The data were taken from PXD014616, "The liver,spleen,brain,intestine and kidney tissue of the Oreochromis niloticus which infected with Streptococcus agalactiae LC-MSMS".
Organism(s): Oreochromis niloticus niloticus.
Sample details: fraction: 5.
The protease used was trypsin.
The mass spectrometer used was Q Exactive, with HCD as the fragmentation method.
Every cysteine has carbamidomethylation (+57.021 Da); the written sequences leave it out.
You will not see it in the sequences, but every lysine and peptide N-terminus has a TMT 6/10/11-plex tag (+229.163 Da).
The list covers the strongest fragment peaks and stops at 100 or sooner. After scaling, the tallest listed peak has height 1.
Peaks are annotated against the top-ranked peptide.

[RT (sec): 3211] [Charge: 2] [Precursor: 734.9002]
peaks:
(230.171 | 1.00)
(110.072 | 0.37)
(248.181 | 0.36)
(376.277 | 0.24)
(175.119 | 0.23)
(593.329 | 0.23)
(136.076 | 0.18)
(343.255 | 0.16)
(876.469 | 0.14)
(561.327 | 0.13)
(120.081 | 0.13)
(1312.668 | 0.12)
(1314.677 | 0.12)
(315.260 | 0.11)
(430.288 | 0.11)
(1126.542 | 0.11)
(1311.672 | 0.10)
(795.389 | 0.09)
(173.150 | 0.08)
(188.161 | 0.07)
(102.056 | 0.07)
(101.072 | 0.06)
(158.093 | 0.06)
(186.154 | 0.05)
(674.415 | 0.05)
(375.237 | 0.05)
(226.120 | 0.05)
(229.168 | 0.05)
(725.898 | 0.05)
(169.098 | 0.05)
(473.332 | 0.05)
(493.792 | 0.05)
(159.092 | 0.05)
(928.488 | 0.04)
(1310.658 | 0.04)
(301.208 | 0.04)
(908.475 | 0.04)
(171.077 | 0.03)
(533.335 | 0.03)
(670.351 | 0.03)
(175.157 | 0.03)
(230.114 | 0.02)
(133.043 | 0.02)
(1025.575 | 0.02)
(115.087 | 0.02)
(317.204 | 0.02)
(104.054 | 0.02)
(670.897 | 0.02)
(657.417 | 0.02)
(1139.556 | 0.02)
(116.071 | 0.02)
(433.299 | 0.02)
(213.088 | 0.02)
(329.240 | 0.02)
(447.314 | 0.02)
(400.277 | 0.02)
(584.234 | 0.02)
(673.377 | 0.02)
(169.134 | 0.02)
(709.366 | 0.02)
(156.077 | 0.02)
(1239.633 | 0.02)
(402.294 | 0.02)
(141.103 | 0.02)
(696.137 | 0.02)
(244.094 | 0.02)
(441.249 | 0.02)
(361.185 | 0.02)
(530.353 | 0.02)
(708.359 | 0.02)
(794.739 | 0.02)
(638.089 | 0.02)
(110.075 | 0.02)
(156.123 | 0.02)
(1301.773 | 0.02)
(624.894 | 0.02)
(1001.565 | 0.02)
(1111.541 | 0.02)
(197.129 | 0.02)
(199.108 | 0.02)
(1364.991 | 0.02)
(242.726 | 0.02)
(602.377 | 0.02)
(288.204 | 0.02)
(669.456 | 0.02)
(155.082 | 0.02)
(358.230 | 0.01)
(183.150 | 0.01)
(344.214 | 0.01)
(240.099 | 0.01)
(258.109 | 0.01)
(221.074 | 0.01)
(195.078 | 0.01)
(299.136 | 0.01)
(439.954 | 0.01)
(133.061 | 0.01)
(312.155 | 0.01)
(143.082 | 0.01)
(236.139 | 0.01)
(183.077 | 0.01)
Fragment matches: y1 +K (376.277), y3 +GC (593.329), y4 +D (708.359), y5 +S (795.389), y6 +L (908.475), y8 +SM (1126.542), b1 +L (343.255), b2 +S (430.288), b3 +M (561.327), b4 +L (674.415), b6 +SD (876.469), a1 (315.260), a2 (402.294), a3 (533.335), prec-H2O++ (725.898), Imm-M (104.054), Imm-C(cam) (133.043), whole tag (230.171)
Sequence: LSMLSDGCK
Confidence in the match: 50%
Other possibilities: LSMISDGCK [50%]
Mass alone cannot separate the I and L versions.